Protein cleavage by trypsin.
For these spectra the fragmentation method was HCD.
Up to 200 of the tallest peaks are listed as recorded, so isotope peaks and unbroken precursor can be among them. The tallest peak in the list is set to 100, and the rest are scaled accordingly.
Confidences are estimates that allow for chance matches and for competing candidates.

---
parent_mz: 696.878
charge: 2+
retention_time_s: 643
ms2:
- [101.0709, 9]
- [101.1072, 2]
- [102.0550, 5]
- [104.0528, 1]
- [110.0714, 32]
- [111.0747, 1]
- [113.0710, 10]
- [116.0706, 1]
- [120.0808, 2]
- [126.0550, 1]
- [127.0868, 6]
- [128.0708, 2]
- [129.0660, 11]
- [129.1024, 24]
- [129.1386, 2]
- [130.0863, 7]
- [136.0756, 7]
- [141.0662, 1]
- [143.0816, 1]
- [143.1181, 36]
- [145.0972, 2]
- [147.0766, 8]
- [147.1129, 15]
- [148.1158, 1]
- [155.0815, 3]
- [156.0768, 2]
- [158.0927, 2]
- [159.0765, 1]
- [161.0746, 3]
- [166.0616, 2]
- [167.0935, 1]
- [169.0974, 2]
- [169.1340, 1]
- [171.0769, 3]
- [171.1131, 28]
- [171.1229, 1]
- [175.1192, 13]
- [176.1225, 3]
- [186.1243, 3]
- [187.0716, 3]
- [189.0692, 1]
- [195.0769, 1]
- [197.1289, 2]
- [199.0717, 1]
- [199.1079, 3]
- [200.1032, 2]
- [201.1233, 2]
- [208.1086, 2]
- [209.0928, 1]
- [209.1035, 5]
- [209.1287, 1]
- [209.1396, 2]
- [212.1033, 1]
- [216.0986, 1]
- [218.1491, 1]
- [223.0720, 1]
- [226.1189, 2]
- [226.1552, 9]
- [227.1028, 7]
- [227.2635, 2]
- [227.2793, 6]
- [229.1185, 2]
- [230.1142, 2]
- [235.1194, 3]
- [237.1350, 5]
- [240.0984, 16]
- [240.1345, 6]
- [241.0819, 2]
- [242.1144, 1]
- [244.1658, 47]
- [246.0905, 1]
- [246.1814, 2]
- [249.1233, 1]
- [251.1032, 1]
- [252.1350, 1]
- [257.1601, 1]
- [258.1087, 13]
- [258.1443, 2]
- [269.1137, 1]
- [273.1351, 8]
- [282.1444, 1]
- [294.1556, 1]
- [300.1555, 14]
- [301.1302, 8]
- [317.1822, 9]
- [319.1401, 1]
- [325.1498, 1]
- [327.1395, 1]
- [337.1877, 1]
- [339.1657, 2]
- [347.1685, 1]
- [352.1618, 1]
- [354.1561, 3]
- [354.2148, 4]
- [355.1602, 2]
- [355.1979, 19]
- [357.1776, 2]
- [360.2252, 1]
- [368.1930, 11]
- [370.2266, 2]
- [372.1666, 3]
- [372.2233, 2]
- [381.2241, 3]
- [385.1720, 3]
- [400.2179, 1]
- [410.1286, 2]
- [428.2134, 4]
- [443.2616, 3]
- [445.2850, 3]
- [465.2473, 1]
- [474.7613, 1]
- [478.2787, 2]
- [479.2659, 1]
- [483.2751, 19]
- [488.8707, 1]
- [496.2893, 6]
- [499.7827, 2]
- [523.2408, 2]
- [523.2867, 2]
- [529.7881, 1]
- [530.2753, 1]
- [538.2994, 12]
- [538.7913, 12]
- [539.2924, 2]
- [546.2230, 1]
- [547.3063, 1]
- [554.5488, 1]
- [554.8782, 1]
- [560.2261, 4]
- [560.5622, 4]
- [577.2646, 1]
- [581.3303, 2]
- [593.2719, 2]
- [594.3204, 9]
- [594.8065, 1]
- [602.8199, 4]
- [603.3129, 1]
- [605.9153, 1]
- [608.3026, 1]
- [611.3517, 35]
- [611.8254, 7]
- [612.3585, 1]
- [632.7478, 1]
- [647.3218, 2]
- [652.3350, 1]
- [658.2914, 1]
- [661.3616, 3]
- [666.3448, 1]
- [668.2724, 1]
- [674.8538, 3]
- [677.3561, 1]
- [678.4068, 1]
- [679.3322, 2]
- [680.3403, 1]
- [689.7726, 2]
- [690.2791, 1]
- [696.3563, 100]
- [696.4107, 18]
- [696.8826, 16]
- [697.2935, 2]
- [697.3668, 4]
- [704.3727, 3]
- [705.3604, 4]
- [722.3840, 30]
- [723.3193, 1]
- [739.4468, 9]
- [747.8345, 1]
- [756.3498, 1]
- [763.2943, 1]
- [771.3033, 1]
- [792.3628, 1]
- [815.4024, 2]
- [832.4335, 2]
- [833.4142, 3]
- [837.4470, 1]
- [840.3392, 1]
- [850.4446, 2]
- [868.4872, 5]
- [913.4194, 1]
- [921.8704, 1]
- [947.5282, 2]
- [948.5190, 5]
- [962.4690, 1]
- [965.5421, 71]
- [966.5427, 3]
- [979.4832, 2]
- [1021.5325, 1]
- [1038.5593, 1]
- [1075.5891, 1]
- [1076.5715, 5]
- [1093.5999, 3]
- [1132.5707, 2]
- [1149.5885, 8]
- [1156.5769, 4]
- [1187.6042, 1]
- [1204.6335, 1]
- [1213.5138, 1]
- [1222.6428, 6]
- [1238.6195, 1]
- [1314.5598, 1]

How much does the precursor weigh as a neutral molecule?
Evaluating 2 × (m/z − 1.00728) gives 1391.741 Da.

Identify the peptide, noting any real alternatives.
AVEQPEKPAAQPK [99%]

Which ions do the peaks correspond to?
101.0709 [immonium Q]; 101.1072 [immonium K]; 102.0550 [immonium E]; 129.1024 [y1-18]; 130.0863 [y1-17]; 143.0816 [internal AA]; 143.1181 [a2]; 147.1129 [y1]; 148.1158 [y1 isotope]; 169.0974 [internal PA]; 171.1131 [b2]; 199.1079 [internal PE-28]; 200.1032 [internal AQ]; 201.1233 [internal VE-28]; 209.0928 [internal PE-18]; 226.1189 [internal QP]; 226.1552 [y2-18]; 227.1028 [internal PE]; 229.1185 [internal VE]; 230.1142 [internal EQ-28]; 240.0984 [internal EQ-18]; 240.1345 [internal PAA]; 244.1658 [y2]; 258.1087 [internal EQ]; 258.1443 [internal EK]; 282.1444 [b3-18]; 300.1555 [b3]; 339.1657 [internal VEQ-18]; 354.2148 [y3-18]; 355.1602 [internal EQP]; 355.1979 [y3-17]; 357.1776 [internal VEQ]; 368.1930 [internal PAAQ]; 370.2266 [y7(2+)]; 372.2233 [y3]; 400.2179 [a4]; 428.2134 [b4]; 443.2616 [y4]; 465.2473 [internal PAAQP]; 474.7613 [y9-17(2+)]; 483.2751 [y9(2+)]; 523.2867 [internal PEKPA]; 538.2994 [y10-18(2+)]; 538.7913 [y10-17(2+)]; 539.2924 [y10-17(2+) isotope]; 547.3063 [y10(2+)]; 594.3204 [y6-17]; 602.8199 [y11-18(2+)]; 603.3129 [y11-17(2+)]; 611.3517 [y6]; 611.8254 [y11(2+)]; 612.3585 [y6 isotope]; 661.3616 [y12(2+)]; 696.8826 [precursor(2+)]; 739.4468 [y7]; 868.4872 [y8]; 947.5282 [y9-18]; 948.5190 [y9-17]; 965.5421 [y9]; 966.5427 [y9 isotope]; 1021.5325 [b10]; 1075.5891 [y10-18]; 1076.5715 [y10-17]; 1093.5999 [y10]; 1132.5707 [b11-17]; 1149.5885 [b11]; 1204.6335 [y11-18]; 1222.6428 [y11]